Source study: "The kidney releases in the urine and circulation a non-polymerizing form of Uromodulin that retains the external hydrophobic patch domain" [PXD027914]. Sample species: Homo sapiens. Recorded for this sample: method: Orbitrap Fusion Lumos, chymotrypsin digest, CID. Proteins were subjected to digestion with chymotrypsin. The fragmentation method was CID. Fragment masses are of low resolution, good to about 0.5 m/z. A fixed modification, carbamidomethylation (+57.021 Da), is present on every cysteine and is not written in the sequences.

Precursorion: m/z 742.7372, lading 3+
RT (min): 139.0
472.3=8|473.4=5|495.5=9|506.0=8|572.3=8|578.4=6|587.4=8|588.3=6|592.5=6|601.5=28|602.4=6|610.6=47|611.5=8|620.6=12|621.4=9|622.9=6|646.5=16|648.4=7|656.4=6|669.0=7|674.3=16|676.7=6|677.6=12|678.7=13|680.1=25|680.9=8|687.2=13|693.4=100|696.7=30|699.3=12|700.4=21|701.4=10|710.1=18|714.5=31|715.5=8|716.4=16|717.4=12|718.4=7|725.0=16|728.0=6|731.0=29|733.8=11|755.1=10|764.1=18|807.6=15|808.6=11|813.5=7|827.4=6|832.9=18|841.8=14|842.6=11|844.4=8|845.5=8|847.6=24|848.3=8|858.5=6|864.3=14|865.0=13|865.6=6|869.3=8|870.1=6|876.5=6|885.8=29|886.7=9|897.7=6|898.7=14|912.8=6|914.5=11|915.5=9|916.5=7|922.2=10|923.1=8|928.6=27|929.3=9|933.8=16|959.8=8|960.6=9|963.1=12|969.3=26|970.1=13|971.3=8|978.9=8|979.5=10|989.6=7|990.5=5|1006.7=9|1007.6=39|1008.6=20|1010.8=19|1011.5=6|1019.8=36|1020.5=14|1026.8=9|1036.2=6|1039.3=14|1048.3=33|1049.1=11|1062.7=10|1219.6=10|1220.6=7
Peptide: TLEDLKITGTM[Oxidation]PPLPLEATGL (confidence 99%)
Molecular formula: C99H168N22O33S | Monoisotopic mass: 2225.1865 Da | Error: +1.5 ppm | Explained intensity: 21% | Bonds covered: 8 of 20 | Organism: Homo sapiens | Order taken from the database: T1-L2, E3-L5, K6-T8, G9-M11, P12-L14, P15-A18
Explained peaks:
472.3 → y5-H2O
572.3 → b5
610.6 → b11(2+)
700.4 → y7 or b6
764.1 → b14(2+)
914.5 → b8
969.3 → b18(2+)
1006.7 → y19(2+)
1007.6 → y10
1008.6 → y10 isotope
1019.8 → b19(2+)
1048.3 → b20(2+)
1219.6 → b11
1220.6 → b11 isotope